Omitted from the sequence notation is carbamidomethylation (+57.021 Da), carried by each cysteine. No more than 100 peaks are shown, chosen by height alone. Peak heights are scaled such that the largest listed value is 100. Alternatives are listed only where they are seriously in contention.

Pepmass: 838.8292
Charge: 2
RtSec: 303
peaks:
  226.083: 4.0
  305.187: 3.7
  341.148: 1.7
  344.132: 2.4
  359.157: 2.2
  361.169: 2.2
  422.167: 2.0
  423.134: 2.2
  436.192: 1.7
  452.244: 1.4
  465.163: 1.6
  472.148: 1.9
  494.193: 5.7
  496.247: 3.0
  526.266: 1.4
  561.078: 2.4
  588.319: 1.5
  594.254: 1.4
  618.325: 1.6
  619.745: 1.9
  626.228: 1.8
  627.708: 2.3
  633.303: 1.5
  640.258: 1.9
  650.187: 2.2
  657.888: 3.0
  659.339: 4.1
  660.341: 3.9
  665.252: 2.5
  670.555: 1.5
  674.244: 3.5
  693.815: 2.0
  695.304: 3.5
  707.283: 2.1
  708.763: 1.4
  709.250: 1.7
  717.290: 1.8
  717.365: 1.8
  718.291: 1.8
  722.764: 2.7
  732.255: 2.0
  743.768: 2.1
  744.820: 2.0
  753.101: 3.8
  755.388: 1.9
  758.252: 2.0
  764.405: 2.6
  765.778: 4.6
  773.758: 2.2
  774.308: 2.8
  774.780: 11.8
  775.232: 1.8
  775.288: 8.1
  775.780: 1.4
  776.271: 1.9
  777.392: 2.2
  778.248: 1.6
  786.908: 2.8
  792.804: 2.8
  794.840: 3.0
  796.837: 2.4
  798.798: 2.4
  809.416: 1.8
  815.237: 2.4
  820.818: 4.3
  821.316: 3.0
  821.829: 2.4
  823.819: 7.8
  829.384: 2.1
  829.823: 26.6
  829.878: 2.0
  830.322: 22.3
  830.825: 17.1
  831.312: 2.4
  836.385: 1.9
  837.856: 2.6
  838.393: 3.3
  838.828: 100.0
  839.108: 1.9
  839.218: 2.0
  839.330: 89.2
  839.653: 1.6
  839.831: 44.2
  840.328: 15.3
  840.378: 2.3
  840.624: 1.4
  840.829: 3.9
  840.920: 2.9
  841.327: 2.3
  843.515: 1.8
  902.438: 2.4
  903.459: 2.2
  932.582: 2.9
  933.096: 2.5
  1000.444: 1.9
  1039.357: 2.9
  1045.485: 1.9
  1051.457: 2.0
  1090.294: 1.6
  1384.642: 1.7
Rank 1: ENYSQDENAPWASK plus a calcium ion in place of two protons (+37.947 Da), site not determined - fairly confident, 90%
Species: Acetivibrio thermocellus
Precursor neutral mass: 1675.644 Da
Annotated peaks: y3 (305.187) | y5 (588.319) | y6 (659.339) | y8 (902.438) | y12 2+ (717.290) | y13 2+ (774.308) | b4 (494.193) | b6 (775.232) | y7-H2O (755.388) | y12-NH3 2+ (708.763) | b2-H2O (226.083) | prec-H2O 2+ (829.823) | prec-H2O 2+ iso1 (830.322) | prec-H2O 2+ iso2 (830.825)

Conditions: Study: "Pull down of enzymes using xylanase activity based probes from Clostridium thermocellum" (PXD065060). Species sampled: Acetivibrio thermocellus DSM 2360. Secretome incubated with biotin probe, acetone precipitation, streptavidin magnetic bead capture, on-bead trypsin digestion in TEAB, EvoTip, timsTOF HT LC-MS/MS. Conditions of this sample: strain: DSM 2360; material: secretome; medium: MTC medium with cellobiose. Protein digestion was performed with trypsin. The data come from timsTOF HT.